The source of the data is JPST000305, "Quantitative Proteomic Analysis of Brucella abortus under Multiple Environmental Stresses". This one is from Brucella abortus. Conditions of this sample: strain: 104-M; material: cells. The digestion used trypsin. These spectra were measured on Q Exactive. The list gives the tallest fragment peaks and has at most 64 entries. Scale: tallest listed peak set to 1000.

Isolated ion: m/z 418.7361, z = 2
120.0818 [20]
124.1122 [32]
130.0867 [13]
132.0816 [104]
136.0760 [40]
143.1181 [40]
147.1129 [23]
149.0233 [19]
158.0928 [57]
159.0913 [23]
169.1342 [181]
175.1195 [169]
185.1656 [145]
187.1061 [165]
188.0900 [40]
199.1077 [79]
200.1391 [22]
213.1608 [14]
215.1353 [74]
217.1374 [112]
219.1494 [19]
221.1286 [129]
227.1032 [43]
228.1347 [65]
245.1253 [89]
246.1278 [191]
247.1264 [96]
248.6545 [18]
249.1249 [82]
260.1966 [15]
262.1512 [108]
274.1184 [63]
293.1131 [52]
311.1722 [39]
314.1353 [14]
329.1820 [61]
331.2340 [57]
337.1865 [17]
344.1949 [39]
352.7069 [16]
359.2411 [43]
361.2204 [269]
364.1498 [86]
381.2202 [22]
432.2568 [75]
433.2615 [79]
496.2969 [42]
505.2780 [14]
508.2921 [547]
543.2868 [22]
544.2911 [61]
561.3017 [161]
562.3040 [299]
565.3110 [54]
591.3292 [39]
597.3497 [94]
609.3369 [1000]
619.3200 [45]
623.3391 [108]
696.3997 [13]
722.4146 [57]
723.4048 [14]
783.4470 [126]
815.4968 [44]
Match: GGITFVSR
Confidence: 99%
PTMs: none | Error: +2.9 ppm | Intensity explained: 51% | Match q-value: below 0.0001 | Protein match: Uncharacterized protein (BruAb1_1798, Q57B70) | Species: Brucella abortus
Peak assignments:
m/z 175.1195: y1
m/z 262.1512: y2
m/z 361.2204: y3
m/z 508.2921: y4
m/z 609.3369: y5
m/z 722.4146: y6
m/z 228.1347: b3
m/z 329.1820: b4
m/z 158.0928: y1-NH3
m/z 245.1253: y2-NH3
m/z 344.1949: y3-NH3
m/z 591.3292: y5-H2O
m/z 352.7069: y6-H2O++
m/z 381.2202: y7-H2O++
m/z 311.1722: b4-H2O
m/z 200.1391: a3
m/z 187.1061: int. VS
m/z 221.1286: int. TF-CO
m/z 249.1249: int. TF
m/z 120.0818: imm. F
Probable co-eluting peptide: IMPESVTHLAR (3+, m/z 418.56): y3 359.2411, y4 496.2969, y5 597.3497, y7 783.4470